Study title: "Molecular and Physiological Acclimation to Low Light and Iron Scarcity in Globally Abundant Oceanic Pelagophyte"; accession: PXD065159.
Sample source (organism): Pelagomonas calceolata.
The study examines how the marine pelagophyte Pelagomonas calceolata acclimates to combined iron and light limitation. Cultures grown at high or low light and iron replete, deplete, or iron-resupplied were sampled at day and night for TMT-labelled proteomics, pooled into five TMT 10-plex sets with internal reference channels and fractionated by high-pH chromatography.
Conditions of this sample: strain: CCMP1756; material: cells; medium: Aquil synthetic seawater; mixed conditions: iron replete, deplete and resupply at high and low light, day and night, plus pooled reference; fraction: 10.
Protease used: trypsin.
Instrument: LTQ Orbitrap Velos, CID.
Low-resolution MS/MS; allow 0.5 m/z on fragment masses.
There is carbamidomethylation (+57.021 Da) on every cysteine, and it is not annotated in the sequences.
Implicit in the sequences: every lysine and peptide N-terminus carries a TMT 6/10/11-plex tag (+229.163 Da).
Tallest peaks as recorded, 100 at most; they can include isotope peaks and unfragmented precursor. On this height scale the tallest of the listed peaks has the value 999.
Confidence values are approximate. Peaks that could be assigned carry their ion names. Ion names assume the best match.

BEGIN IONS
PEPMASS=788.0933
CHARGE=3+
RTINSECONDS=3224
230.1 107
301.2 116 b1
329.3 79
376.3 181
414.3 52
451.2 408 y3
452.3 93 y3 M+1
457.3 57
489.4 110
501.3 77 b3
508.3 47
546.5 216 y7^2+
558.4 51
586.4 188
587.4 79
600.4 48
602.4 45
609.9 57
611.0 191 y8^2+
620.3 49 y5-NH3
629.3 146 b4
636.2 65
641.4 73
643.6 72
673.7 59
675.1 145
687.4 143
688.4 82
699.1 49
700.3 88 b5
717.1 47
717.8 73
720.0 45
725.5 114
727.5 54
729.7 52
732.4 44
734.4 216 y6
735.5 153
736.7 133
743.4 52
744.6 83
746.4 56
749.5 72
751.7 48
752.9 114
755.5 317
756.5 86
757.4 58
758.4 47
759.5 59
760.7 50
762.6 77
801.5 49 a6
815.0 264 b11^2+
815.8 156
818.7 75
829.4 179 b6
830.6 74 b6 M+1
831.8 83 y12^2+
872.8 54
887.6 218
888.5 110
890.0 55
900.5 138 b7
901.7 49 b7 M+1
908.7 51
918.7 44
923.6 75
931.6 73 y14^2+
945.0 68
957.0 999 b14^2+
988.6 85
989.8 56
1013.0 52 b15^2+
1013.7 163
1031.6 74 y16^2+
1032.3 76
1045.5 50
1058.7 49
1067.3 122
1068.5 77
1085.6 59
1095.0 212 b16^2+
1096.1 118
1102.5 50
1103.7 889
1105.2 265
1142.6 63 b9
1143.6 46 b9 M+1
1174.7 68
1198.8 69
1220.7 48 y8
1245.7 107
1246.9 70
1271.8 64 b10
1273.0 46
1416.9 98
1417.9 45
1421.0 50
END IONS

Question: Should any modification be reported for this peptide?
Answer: Modifications to report: none.

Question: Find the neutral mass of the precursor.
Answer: 2361.258 Da, from (m/z − 1.00728) × 3.

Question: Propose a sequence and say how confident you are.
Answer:
1) AAEQAEALEEKPADIYR - secure